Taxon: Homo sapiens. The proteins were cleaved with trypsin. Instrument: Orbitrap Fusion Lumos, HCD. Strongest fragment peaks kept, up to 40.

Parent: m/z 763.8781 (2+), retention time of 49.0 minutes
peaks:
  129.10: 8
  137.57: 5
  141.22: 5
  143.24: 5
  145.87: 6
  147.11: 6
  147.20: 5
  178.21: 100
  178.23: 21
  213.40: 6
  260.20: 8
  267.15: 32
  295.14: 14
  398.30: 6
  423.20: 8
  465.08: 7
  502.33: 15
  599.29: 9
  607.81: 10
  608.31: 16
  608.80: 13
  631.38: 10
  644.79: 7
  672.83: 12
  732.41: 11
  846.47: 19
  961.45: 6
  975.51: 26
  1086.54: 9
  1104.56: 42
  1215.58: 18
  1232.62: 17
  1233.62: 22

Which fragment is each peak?
147.11 [y1+] | 260.20 [y2+] | 502.33 [y3+] | 631.38 [y4+] | 732.41 [y5+] | 846.47 [y6+] | 975.51 [y7+] | 1104.56 [y8+] | 1232.62 [y9+] | 295.14 [b2+] | 423.20 [b3+] | 129.10 [y1-H2O+] | 1086.54 [y8-H2O+] | 1215.58 [y9-NH3+] | 607.81 [y9-H2O++] | 608.31 [y9-NH3++] | 267.15 [a2+] | 1233.62 [y9+ isotope]

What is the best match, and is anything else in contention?
  FFQEENTEK(gg)LK: 0.99

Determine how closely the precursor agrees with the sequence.
The computed m/z is 763.8779; the error is therefore +0.2 ppm.